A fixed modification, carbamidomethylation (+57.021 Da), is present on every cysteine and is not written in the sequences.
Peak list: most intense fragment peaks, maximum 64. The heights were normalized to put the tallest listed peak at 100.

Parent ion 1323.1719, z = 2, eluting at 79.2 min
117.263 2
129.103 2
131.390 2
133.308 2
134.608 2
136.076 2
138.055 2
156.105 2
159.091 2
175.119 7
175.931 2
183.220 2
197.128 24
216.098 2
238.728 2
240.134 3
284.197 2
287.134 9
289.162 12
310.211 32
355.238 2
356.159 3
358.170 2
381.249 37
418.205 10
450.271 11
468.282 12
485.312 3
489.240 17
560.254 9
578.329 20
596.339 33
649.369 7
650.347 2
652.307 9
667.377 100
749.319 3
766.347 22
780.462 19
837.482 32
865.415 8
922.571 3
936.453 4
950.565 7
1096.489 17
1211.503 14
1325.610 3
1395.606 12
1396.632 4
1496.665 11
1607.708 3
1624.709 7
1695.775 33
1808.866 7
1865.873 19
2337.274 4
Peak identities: 667.38 [b7]; 381.25 [b4]; 596.34 [b6]; 1695.78 [y15]; 310.21 [b3]; 837.48 [b9]; 197.13 [b2]; 766.35 [y6]; 578.33 [b6-H2O]; 780.46 [b8]; 1865.87 [y17]; 489.24 [y4]; 1096.49 [y9]; 1211.50 [y10]; 468.28 [b5]; 289.16 [y2]; 450.27 [b5-H2O]; 1496.67 [y13]; 418.21 [y3]; 652.31 [y5]; 287.13 [internal ASQ]; 865.42 [y7]; 175.12 [y1]; 950.57 [b10]; 649.37 [b7-H2O]; 1808.87 [y16]; 936.45 [y8]; 1607.71 [y14-NH3]; 749.32 [y6-NH3]; 922.57 [a10]; 358.17 [internal ASQA]; 216.10 [internal SQ]; 650.35 [b7-NH3]; 284.20 [internal LGI]; 136.08 [immonium Y]
Leading candidate: (+26)-IGIASQALGIAQTALDCAVNYAENR
Probability: 90%
Other candidates: n/a
Modifications: an acetaldehyde adduct on the N-terminus; Calculated monoisotopic mass: 2644.3279 Da; Matched intensity: 89%; Bond coverage: 20 of 24; Protein match: Short-chain specific acyl-CoA dehydrogenase, mitochondrial (ACADS, P16219); Location: 273-297; Taxon: Homo sapiens; Residues the ladder does not order: I1-G2, A11-Q12, T13-L15

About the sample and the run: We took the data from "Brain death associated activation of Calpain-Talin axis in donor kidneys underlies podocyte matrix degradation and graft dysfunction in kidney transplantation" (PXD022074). In terms of species, the sample is from Homo sapiens. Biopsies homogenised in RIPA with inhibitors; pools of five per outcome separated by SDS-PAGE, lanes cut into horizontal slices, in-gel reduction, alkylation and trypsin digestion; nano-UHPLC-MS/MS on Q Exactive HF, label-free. Sample conditions: run type: fraction series; material: kidney cortex biopsy, pooled; fraction: gel slice 15. The protein sample was treated with trypsin for digestion. Mass spectrometer used: Q Exactive HF.